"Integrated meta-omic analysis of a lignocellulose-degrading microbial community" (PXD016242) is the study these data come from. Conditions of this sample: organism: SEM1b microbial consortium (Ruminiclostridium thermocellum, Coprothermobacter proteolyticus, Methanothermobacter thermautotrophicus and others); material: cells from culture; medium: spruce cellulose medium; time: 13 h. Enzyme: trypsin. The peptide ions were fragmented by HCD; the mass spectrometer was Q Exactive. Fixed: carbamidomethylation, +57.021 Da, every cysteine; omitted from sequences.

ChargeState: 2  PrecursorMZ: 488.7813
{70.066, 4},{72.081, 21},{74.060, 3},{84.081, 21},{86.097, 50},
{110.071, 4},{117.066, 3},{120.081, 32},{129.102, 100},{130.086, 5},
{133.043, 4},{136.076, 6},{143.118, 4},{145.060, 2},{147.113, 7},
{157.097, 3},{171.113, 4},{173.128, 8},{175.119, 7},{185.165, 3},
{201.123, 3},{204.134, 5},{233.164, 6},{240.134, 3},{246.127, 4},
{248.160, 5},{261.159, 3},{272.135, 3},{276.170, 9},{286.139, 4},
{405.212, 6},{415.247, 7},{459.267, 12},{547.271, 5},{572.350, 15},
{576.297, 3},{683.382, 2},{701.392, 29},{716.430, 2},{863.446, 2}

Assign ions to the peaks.
* 84.081 = Imm-K-NH3
* 86.097 = Imm-L/I
* 120.081 = Imm-F
* 143.118 = internal-LG-CO
* 171.113 = internal-LG
* 175.119 = y1
* 272.135 = y2-NH3
* 276.170 = b2
* 405.212 = b3
* 415.247 = y7^2
* 459.267 = y4
* 572.350 = y5
* 683.382 = y6-H2O
* 701.392 = y6

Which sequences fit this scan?
FKELGINR
Certainty: firm, 99%

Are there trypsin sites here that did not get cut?
1, namely after K2.